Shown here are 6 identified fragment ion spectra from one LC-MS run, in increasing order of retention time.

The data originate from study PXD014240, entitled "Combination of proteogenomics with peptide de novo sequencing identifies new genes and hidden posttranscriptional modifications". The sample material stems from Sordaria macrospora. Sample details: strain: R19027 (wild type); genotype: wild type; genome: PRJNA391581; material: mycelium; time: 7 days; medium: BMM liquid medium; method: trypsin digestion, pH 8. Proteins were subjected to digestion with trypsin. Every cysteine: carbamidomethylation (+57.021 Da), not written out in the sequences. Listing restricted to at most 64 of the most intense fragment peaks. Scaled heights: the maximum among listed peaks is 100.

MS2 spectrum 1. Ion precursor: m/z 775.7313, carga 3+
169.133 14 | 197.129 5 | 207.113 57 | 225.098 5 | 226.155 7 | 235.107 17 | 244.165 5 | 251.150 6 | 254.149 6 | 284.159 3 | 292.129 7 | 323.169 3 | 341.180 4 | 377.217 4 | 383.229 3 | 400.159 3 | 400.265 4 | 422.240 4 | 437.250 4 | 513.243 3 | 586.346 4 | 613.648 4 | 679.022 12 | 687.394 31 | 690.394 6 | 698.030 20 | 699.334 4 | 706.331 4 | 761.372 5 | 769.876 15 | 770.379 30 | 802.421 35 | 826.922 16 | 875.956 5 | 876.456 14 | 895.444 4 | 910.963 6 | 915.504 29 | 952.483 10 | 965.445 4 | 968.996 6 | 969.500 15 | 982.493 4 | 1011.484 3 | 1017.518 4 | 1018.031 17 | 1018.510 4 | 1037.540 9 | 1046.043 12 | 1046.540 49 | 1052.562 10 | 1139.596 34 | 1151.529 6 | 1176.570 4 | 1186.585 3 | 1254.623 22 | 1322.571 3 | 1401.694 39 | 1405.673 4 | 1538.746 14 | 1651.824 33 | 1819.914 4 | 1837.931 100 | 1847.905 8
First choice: AYGPVSVIHFDSHLDTWRPK
Probability correct: 0.99
Other possibilities: nothing close
Peak labels:
169.133 14 "internal-PV-CO" | 197.129 5 "internal-PV" | 207.113 57 "a2" | 225.098 5 "internal-SH" | 226.155 7 "y2-H2O" | 235.107 17 "b2" | 244.165 5 "y2" | 251.150 6 "internal-IH" | 254.149 6 "internal-GPV" | 284.159 3 "internal-PVS" | 292.129 7 "b3" | 323.169 3 "unknown" | 341.180 4 "internal-GPVS" | 377.217 4 "unknown" | 383.229 3 "internal-PVSV" | 400.159 3 "internal-HFD" | 400.265 4 "y3" | 422.240 4 "unknown" | 437.250 4 "internal-SVIH" | 513.243 3 "internal-IHFD" | 586.346 4 "y4" | 613.648 4 "unknown" | 679.022 12 "unknown" | 687.394 31 "y5" | 690.394 6 "unknown" | 698.030 20 "unknown" | 699.334 4 "unknown" | 706.331 4 "unknown" | 761.372 5 "y12-NH3++" | 769.876 15 "y12++" | 770.379 30 "unknown" | 802.421 35 "y6" | 826.922 16 "unknown" | 875.956 5 "y14++" | 876.456 14 "unknown" | 895.444 4 "unknown" | 910.963 6 "y15-NH3++" | 915.504 29 "y7" | 952.483 10 "unknown" | 965.445 4 "unknown" | 968.996 6 "y16++" | 969.500 15 "unknown" | 982.493 4 "unknown" | 1011.484 3 "unknown" | 1017.518 4 "y17++" | 1018.031 17 "unknown" | 1018.510 4 "unknown" | 1037.540 9 "y18-NH3++" | 1046.043 12 "y18++" | 1046.540 49 "unknown" | 1052.562 10 "y8" | 1139.596 34 "y9" | 1151.529 6 "unknown" | 1176.570 4 "unknown" | 1186.585 3 "b11" | 1254.623 22 "y10" | 1322.571 3 "unknown" | 1401.694 39 "y11" | 1405.673 4 "unknown" | 1538.746 14 "y12" | 1651.824 33 "y13" | 1819.914 4 "y15-H2O" | 1837.931 100 "y15" | 1847.905 8 "unknown"

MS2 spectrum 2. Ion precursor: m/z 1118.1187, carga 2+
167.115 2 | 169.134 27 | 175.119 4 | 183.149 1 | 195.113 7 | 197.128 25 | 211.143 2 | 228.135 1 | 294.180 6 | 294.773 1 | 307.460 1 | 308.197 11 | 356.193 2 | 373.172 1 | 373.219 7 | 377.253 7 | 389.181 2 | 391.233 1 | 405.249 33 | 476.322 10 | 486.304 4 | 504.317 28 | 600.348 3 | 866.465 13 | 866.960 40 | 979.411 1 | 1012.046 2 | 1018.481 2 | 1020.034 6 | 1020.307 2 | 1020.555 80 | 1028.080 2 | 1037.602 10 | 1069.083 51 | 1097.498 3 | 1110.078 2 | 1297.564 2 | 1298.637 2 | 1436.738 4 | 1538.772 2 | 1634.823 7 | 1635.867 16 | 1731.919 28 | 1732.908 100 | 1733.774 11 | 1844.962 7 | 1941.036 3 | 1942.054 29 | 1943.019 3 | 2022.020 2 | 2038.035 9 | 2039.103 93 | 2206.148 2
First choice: VPPPLPPTGNNNPNLLNLPTR
Probability correct: 0.99
Other possibilities: nothing close
Peak labels:
167.115 2 "unknown" | 169.134 27 "a2" | 175.119 4 "y1" | 183.149 1 "internal-PL-CO" | 195.113 7 "internal-PP" | 197.128 25 "b2" | 211.143 2 "internal-PL" | 228.135 1 "internal-NL" | 294.180 6 "b3" | 294.773 1 "unknown" | 307.460 1 "unknown" | 308.197 11 "internal-PPL" | 356.193 2 "y3-NH3" | 373.172 1 "unknown" | 373.219 7 "y3" | 377.253 7 "unknown" | 389.181 2 "unknown" | 391.233 1 "b4" | 405.249 33 "internal-PPPL" | 476.322 10 "a5" | 486.304 4 "y4" | 504.317 28 "b5" | 600.348 3 "y5" | 866.465 13 "y16++" | 866.960 40 "unknown" | 979.411 1 "unknown" | 1012.046 2 "unknown" | 1018.481 2 "unknown" | 1020.034 6 "unknown" | 1020.307 2 "unknown" | 1020.555 80 "unknown" | 1028.080 2 "unknown" | 1037.602 10 "y9" | 1069.083 51 "unknown" | 1097.498 3 "unknown" | 1110.078 2 "unknown" | 1297.564 2 "unknown" | 1298.637 2 "unknown" | 1436.738 4 "y13" | 1538.772 2 "unknown" | 1634.823 7 "unknown" | 1635.867 16 "b16" | 1731.919 28 "y16" | 1732.908 100 "b17-NH3" | 1733.774 11 "unknown" | 1844.962 7 "y17" | 1941.036 3 "unknown" | 1942.054 29 "y18" | 1943.019 3 "b19-NH3" | 2022.020 2 "unknown" | 2038.035 9 "unknown" | 2039.103 93 "y19" | 2206.148 2 "unknown"

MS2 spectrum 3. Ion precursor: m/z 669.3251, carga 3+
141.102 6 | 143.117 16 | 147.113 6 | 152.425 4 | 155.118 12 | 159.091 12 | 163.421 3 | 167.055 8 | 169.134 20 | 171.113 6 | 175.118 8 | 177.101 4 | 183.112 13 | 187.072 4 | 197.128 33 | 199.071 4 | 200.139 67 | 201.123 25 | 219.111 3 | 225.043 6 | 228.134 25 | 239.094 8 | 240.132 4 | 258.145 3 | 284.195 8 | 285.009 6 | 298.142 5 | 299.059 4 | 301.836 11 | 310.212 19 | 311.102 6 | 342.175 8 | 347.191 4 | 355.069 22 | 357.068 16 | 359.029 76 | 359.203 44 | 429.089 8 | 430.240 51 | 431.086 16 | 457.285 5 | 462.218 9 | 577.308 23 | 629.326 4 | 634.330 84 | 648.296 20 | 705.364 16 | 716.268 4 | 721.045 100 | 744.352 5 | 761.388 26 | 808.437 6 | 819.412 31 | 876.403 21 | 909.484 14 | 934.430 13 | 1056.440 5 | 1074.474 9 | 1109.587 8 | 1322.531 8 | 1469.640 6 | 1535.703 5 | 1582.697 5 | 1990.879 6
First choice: GIIAGAM[Oxidation]ENGSLDLWDAEK
Probability correct: 0.90
Other possibilities: nothing close
Peak labels:
141.102 6 "unknown" | 143.117 16 "a2" | 147.113 6 "y1" | 152.425 4 "unknown" | 155.118 12 "unknown" | 159.091 12 "imm(W)" | 163.421 3 "unknown" | 167.055 8 "unknown" | 169.134 20 "unknown" | 171.113 6 "b2" | 175.118 8 "unknown" | 177.101 4 "unknown" | 183.112 13 "unknown" | 187.072 4 "unknown" | 197.128 33 "unknown" | 199.071 4 "unknown" | 200.139 67 "unknown" | 201.123 25 "unknown" | 219.111 3 "unknown" | 225.043 6 "unknown" | 228.134 25 "unknown" | 239.094 8 "unknown" | 240.132 4 "unknown" | 258.145 3 "y2-H2O" | 284.195 8 "b3" | 285.009 6 "unknown" | 298.142 5 "unknown" | 299.059 4 "unknown" | 301.836 11 "unknown" | 310.212 19 "unknown" | 311.102 6 "unknown" | 342.175 8 "unknown" | 347.191 4 "y3" | 355.069 22 "unknown" | 357.068 16 "unknown" | 359.029 76 "unknown" | 359.203 44 "unknown" | 429.089 8 "unknown" | 430.240 51 "unknown" | 431.086 16 "unknown" | 457.285 5 "unknown" | 462.218 9 "y4" | 577.308 23 "unknown" | 629.326 4 "unknown" | 634.330 84 "unknown" | 648.296 20 "y5" | 705.364 16 "unknown" | 716.268 4 "unknown" | 721.045 100 "unknown" | 744.352 5 "y6-NH3" | 761.388 26 "y6" | 808.437 6 "unknown" | 819.412 31 "unknown" | 876.403 21 "y7" | 909.484 14 "unknown" | 934.430 13 "unknown" | 1056.440 5 "unknown" | 1074.474 9 "unknown" | 1109.587 8 "unknown" | 1322.531 8 "unknown" | 1469.640 6 "unknown" | 1535.703 5 "unknown" | 1582.697 5 "unknown" | 1990.879 6 "unknown"

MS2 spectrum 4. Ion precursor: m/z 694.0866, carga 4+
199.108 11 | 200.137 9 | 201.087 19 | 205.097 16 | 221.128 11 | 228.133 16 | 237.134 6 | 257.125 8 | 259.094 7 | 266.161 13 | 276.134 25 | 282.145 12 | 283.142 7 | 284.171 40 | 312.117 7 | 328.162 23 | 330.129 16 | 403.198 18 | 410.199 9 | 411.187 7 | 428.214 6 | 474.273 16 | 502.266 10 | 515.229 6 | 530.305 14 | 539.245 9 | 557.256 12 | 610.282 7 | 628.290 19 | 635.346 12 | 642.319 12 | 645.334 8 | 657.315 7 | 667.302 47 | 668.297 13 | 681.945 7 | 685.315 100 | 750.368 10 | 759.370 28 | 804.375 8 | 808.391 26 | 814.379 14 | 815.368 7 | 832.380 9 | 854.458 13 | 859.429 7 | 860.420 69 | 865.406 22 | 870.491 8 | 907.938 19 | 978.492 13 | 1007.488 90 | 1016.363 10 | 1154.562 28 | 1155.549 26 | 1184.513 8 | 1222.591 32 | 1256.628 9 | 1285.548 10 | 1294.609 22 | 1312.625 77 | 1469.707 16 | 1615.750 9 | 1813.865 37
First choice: QVAEEAGFQPTFGVGTFFTNDFVHK
Probability correct: 0.99
Other possibilities: nothing close
Peak labels:
199.108 11 "internal-PT" | 200.137 9 "a2" | 201.087 19 "internal-AE" | 205.097 16 "internal-GF" | 221.128 11 "unknown" | 228.133 16 "b2" | 237.134 6 "internal-VH" | 257.125 8 "unknown" | 259.094 7 "unknown" | 266.161 13 "y2-H2O" | 276.134 25 "internal-FQ" | 282.145 12 "b3-NH3" | 283.142 7 "unknown" | 284.171 40 "y2" | 312.117 7 "internal-AEE-H2O" | 328.162 23 "unknown" | 330.129 16 "internal-AEE" | 403.198 18 "internal-PTFG" | 410.199 9 "b4-H2O" | 411.187 7 "b4-NH3" | 428.214 6 "b4" | 474.273 16 "unknown" | 502.266 10 "internal-PTFGV" | 515.229 6 "unknown" | 530.305 14 "y4" | 539.245 9 "b5-H2O" | 557.256 12 "b5" | 610.282 7 "b6-H2O" | 628.290 19 "b6" | 635.346 12 "unknown" | 642.319 12 "unknown" | 645.334 8 "y5" | 657.315 7 "a7" | 667.302 47 "b7-H2O" | 668.297 13 "b7-NH3" | 681.945 7 "unknown" | 685.315 100 "b7" | 750.368 10 "unknown" | 759.370 28 "y6" | 804.375 8 "unknown" | 808.391 26 "y14++" | 814.379 14 "b8-H2O" | 815.368 7 "b8-NH3" | 832.380 9 "b8" | 854.458 13 "unknown" | 859.429 7 "unknown" | 860.420 69 "y7" | 865.406 22 "unknown" | 870.491 8 "unknown" | 907.938 19 "unknown" | 978.492 13 "unknown" | 1007.488 90 "y8" | 1016.363 10 "unknown" | 1154.562 28 "y9" | 1155.549 26 "unknown" | 1184.513 8 "unknown" | 1222.591 32 "unknown" | 1256.628 9 "unknown" | 1285.548 10 "unknown" | 1294.609 22 "y11-H2O" | 1312.625 77 "y11" | 1469.707 16 "unknown" | 1615.750 9 "y14" | 1813.865 37 "y16"

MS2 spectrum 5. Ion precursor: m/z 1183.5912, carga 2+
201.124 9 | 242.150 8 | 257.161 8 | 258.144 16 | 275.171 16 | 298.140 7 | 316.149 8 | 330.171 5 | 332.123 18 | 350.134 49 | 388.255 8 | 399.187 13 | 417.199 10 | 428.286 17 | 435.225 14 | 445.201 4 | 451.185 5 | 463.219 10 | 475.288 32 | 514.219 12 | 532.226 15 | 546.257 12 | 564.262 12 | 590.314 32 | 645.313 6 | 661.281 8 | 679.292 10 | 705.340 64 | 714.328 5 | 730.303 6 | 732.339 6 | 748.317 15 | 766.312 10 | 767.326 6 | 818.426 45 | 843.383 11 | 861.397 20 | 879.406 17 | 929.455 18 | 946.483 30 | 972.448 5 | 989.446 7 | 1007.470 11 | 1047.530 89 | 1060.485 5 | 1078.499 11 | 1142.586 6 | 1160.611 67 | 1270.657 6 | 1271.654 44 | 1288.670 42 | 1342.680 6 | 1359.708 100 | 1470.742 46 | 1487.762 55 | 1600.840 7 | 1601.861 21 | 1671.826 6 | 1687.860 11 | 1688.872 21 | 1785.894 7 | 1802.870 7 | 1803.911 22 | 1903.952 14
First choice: FSDLTDSLQAQLTQIDDSIQK
Probability correct: 0.99
Other possibilities: nothing close
Peak labels:
201.124 9 "internal-SL" | 242.150 8 "internal-LQ" | 257.161 8 "y2-H2O" | 258.144 16 "y2-NH3" | 275.171 16 "y2" | 298.140 7 "internal-SDL-H2O" | 316.149 8 "internal-SDL" | 330.171 5 "unknown" | 332.123 18 "b3-H2O" | 350.134 49 "b3" | 388.255 8 "y3" | 399.187 13 "unknown" | 417.199 10 "internal-SDLT" | 428.286 17 "unknown" | 435.225 14 "a4" | 445.201 4 "b4-H2O" | 451.185 5 "unknown" | 463.219 10 "b4" | 475.288 32 "y4" | 514.219 12 "unknown" | 532.226 15 "unknown" | 546.257 12 "b5-H2O" | 564.262 12 "b5" | 590.314 32 "y5" | 645.313 6 "unknown" | 661.281 8 "b6-H2O" | 679.292 10 "b6" | 705.340 64 "y6" | 714.328 5 "unknown" | 730.303 6 "unknown" | 732.339 6 "unknown" | 748.317 15 "b7-H2O" | 766.312 10 "unknown" | 767.326 6 "unknown" | 818.426 45 "y7" | 843.383 11 "unknown" | 861.397 20 "b8-H2O" | 879.406 17 "b8" | 929.455 18 "y8-NH3" | 946.483 30 "y8" | 972.448 5 "unknown" | 989.446 7 "b9-H2O" | 1007.470 11 "b9" | 1047.530 89 "y9" | 1060.485 5 "b10-H2O" | 1078.499 11 "b10" | 1142.586 6 "unknown" | 1160.611 67 "y10" | 1270.657 6 "y11-H2O" | 1271.654 44 "y11-NH3" | 1288.670 42 "y11" | 1342.680 6 "y12-NH3" | 1359.708 100 "y12" | 1470.742 46 "y13-NH3" | 1487.762 55 "y13" | 1600.840 7 "y14" | 1601.861 21 "unknown" | 1671.826 6 "unknown" | 1687.860 11 "y15" | 1688.872 21 "y15 M+1" | 1785.894 7 "y16-NH3" | 1802.870 7 "unknown" | 1803.911 22 "unknown" | 1903.952 14 "y17"

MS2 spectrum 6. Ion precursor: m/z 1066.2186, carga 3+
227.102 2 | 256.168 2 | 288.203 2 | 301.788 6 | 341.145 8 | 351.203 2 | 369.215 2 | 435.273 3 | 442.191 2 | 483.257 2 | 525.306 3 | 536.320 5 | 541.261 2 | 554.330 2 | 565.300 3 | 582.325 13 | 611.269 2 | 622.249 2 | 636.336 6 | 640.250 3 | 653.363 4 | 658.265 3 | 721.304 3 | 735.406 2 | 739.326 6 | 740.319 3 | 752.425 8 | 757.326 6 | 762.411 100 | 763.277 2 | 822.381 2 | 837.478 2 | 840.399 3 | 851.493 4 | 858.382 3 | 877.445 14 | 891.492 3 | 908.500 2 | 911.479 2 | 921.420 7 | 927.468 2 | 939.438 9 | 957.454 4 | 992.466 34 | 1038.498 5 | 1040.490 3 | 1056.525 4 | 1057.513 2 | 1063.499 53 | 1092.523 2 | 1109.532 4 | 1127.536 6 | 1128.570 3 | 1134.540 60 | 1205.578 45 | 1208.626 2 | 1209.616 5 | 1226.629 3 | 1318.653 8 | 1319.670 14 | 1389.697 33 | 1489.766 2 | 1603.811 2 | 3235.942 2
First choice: ESPENTVTVVAVGPLTNVALAAADDPETFLR
Probability correct: 0.99
Other possibilities: nothing close
Peak labels:
227.102 2 "internal-PE" | 256.168 2 "unknown" | 288.203 2 "y2" | 301.788 6 "unknown" | 341.145 8 "internal-PEN" | 351.203 2 "unknown" | 369.215 2 "internal-GPLT" | 435.273 3 "y3" | 442.191 2 "internal-PENT" | 483.257 2 "unknown" | 525.306 3 "unknown" | 536.320 5 "y4" | 541.261 2 "internal-PENTV" | 554.330 2 "unknown" | 565.300 3 "unknown" | 582.325 13 "unknown" | 611.269 2 "unknown" | 622.249 2 "unknown" | 636.336 6 "unknown" | 640.250 3 "b6-H2O" | 653.363 4 "unknown" | 658.265 3 "b6" | 721.304 3 "unknown" | 735.406 2 "unknown" | 739.326 6 "b7-H2O" | 740.319 3 "b7-NH3" | 752.425 8 "unknown" | 757.326 6 "b7" | 762.411 100 "y6" | 763.277 2 "unknown" | 822.381 2 "unknown" | 837.478 2 "unknown" | 840.399 3 "unknown" | 851.493 4 "unknown" | 858.382 3 "b8" | 877.445 14 "y7" | 891.492 3 "unknown" | 908.500 2 "unknown" | 911.479 2 "unknown" | 921.420 7 "unknown" | 927.468 2 "unknown" | 939.438 9 "b9-H2O" | 957.454 4 "b9" | 992.466 34 "y8" | 1038.498 5 "b10-H2O" | 1040.490 3 "unknown" | 1056.525 4 "b10" | 1057.513 2 "unknown" | 1063.499 53 "y9" | 1092.523 2 "unknown" | 1109.532 4 "b11-H2O" | 1127.536 6 "b11" | 1128.570 3 "unknown" | 1134.540 60 "y10" | 1205.578 45 "y11" | 1208.626 2 "b12-H2O" | 1209.616 5 "b12-NH3" | 1226.629 3 "b12" | 1318.653 8 "y12" | 1319.670 14 "unknown" | 1389.697 33 "y13" | 1489.766 2 "unknown" | 1603.811 2 "unknown" | 3235.942 2 "unknown"